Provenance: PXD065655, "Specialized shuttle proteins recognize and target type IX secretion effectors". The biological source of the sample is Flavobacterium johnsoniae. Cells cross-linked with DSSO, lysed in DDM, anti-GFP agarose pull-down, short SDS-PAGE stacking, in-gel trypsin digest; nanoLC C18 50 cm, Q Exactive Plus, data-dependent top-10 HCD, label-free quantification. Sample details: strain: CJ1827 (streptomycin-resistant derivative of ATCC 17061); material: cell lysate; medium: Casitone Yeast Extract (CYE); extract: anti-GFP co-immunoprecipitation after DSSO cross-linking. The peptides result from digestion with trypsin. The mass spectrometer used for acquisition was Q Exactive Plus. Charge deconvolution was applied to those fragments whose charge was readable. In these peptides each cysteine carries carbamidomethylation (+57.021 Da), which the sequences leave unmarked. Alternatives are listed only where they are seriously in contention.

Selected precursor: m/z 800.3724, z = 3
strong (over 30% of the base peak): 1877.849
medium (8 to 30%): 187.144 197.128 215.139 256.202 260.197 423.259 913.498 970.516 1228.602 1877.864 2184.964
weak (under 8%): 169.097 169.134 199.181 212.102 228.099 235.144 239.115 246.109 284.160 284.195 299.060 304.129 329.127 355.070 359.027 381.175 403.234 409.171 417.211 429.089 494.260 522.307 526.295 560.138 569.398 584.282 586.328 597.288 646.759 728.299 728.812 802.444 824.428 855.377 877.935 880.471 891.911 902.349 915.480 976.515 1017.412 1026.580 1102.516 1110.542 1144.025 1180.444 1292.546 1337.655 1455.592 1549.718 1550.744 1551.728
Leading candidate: ITSGYPACGYTHDNYLYYLK (high)
PTMs: only the fixed ones
Molecular formula: C111H155N25O33S
Theoretical neutral mass: 2398.0940 Da
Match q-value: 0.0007
Source protein: Lipoprotein (SAMN05444388_10877, A0A1M5RB19)
Residues: 131-150
Residues whose order the peaks leave open: I1-T2, S3-Y5, P6-A7, G9-T11, H12-D13, N14-L16, L19-K20
Interpreted peaks: y2+ = 260.20, y3+ = 423.26, y4+ = 586.33, y7+ = 976.52, y9+ = 1228.60, y12+ = 1549.72, y13++ = 855.38, y15+ = 1877.85, y18+ = 2184.96, b2+ = 215.14, b2-H2O+ = 197.13, b3-H2O+ = 284.16, a2+ = 187.14, PA internal = 169.10, TSG-H2O internal = 228.10, TH internal = 239.12, TSG internal = 246.11, PAC internal = 329.13, TSGY internal = 409.17